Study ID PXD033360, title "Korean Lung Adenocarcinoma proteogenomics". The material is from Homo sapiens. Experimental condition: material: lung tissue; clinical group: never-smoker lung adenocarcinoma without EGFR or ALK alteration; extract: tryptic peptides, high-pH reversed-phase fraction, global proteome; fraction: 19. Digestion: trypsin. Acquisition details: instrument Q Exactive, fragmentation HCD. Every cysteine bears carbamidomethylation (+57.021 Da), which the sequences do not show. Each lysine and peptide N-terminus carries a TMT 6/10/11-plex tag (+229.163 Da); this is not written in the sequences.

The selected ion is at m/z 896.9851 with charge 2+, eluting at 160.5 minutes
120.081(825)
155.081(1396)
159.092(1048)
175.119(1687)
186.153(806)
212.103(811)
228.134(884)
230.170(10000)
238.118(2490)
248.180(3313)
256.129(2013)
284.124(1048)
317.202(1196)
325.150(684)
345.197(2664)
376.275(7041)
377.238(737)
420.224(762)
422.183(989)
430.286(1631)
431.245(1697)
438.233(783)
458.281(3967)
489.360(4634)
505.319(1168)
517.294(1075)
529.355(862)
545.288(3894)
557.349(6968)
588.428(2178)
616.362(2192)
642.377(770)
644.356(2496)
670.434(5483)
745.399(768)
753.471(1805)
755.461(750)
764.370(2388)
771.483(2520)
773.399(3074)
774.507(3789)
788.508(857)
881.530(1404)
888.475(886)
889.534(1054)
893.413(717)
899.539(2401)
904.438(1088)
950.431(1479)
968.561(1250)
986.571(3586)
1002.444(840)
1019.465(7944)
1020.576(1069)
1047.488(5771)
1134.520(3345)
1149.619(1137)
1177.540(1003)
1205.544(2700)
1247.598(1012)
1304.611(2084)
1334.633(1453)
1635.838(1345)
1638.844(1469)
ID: SNNVEMDWVLK
Probability correct: 0.99
Formula: C74[13C]8H131N17[15N]2O23S | Backbone bonds with an ion: 10 of 10 | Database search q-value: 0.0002 | Taxon: Homo sapiens
Peak labels: {"y1+": 376.275, "y2+": 489.360, "y3+": 588.428, "y4+": 774.507, "y5+": 889.534, "y6+": 1020.576, "y7+": 1149.619, "b1+": 317.202, "b2+": 431.245, "b3+": 545.288, "b4+": 644.356, "b5+": 773.399, "b6+": 904.438, "b7+": 1019.465, "b8+": 1205.544, "b9+": 1304.611, "b7-NH3+": 1002.444, "a3+": 517.294, "a4+": 616.362, "a5+": 745.399, "precursor-NH3++": 888.475, "immonium W": 159.092, "intact tag": 230.170}